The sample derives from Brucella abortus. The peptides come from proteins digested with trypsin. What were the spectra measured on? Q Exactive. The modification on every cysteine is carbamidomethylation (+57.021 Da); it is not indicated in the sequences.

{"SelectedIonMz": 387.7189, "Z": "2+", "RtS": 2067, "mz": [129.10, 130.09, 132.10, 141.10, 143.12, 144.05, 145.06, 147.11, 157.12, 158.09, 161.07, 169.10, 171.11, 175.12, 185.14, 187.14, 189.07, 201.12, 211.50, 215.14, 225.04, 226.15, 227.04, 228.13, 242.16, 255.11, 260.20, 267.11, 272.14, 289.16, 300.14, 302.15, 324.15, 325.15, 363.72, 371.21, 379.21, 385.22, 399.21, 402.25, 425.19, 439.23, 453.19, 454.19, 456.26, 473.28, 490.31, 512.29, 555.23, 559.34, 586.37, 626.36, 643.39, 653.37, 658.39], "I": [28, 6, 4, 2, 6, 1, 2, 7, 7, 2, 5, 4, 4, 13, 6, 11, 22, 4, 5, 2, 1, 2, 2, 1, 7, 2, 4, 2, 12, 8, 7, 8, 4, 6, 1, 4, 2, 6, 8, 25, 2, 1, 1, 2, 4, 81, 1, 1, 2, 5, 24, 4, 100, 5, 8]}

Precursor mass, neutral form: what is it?
Neutral mass: 773.423 Da; formula: (m/z − 1.00728) × 2.

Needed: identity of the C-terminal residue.
Arginine (R).

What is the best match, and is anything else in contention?
1. MGIALNR: 99%

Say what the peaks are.
| m/z | ion |
|---|---|
| 175.12 | y1 |
| 289.16 | y2 |
| 402.25 | y3 |
| 473.28 | y4 |
| 586.37 | y5 |
| 643.39 | y6 |
| 189.07 | b2 |
| 302.15 | b3 |
| 158.09 | y1-NH3 |
| 272.14 | y2-NH3 |
| 385.22 | y3-NH3 |
| 456.26 | y4-NH3 |
| 626.36 | y6-NH3 |
| 161.07 | a2 |
| 379.21 | p-NH3++ |
| 143.12 | int. GI-CO |
| 171.11 | int. GI |
| 228.13 | int. LN |

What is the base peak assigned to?
Peak at m/z 643.39, assigned y6: the last 6 residues (GIALNR), charge 1+.

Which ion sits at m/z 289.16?
You are looking at y2 at m/z 289.16, which corresponds to the last 2 residues (NR), charge 1+.